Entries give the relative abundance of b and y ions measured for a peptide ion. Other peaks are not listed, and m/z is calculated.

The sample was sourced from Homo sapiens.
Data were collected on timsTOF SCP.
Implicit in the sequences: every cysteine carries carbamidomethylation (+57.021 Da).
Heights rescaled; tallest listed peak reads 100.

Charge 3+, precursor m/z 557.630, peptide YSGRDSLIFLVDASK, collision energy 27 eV
1039.521 = 12 (b9)
892.514 = 18 (y8)
892.452 = 38 (b8)
779.430 = 66 (y7)
779.368 = 100 (b7)
754.409 = 64 (y14 2+)
710.893 = 32 (y13 2+)
683.854 = 3 (b12 2+)
666.284 = 62 (b6)
632.361 = 67 (y6)
520.264 = 4 (b9 2+)
519.277 = 67 (y5)
446.761 = 37 (y8 2+)
420.209 = 37 (y4)
390.219 = 43 (y7 2+)
305.182 = 31 (y3)

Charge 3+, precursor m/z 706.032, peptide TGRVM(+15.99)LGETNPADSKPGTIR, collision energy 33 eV
1075.520 = 49 (b10)
1041.569 = 82 (y10)
971.489 = 50 (b19 2+)
944.516 = 74 (y9)
873.479 = 40 (y8)
860.429 = 50 (b8)
758.452 = 61 (y7)
721.865 = 83 (y14 2+)
679.822 = 46 (b13 2+)
674.365 = 75 (b6)
671.420 = 46 (y6)
628.833 = 71 (y12 2+)
561.281 = 62 (b5)
543.325 = 52 (y5)
521.288 = 77 (y10 2+)
430.718 = 100 (b8 2+)
272.166 = 94 (y5 2+)

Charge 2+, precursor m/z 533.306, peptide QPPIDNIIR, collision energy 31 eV
937.547 = 41 (y8)
840.494 = 70 (y7)
743.441 = 100 (y6)
630.357 = 65 (y5)
515.330 = 46 (y4)
288.203 = 43 (y2)

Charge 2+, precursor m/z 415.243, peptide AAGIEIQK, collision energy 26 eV
758.441 = 72 (y7)
687.404 = 100 (y6)
630.382 = 16 (y5)
555.314 = 23 (b6)
517.298 = 40 (y4)
388.255 = 42 (y3)
313.187 = 39 (b4)
275.171 = 33 (y2)

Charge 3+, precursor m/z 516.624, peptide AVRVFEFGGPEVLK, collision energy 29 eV
846.472 = 28 (y8)
702.393 = 37 (b6)
699.404 = 70 (y7)
642.382 = 60 (y6)
585.361 = 57 (y5)
573.351 = 100 (b5)
488.308 = 33 (y4)
482.256 = 47 (b9 2+)
426.282 = 43 (b4)
359.265 = 58 (y3)
351.700 = 41 (b6 2+)
327.214 = 57 (b3)
293.184 = 58 (y5 2+)

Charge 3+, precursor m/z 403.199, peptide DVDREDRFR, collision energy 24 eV
730.300 = 35 (b6)
615.273 = 44 (b5)
593.315 = 65 (y4)
497.247 = 57 (y7 2+)
486.231 = 40 (b4)
443.704 = 80 (b7 2+)
361.683 = 80 (y5 2+)
322.187 = 76 (y2)
297.161 = 100 (y4 2+)
239.648 = 73 (y3 2+)

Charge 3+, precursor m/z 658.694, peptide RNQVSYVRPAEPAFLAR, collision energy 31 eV
971.531 = 24 (y9)
909.487 = 48 (y16 2+)
874.478 = 11 (y8)
864.963 = 23 (b15 2+)
803.441 = 23 (y7)
748.374 = 43 (b6)
674.398 = 51 (y6)
650.841 = 48 (b11 2+)
586.320 = 100 (b10 2+)
577.346 = 54 (y5)
550.802 = 35 (b9 2+)
502.275 = 89 (b8 2+)

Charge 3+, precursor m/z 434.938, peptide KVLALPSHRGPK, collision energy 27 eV
891.516 = 75 (y8)
778.432 = 40 (y7)
681.379 = 74 (y6)
594.347 = 52 (y5)
538.322 = 62 (y10 2+)
525.376 = 53 (b5)
457.288 = 36 (y4)
446.262 = 74 (y8 2+)
389.720 = 100 (y7 2+)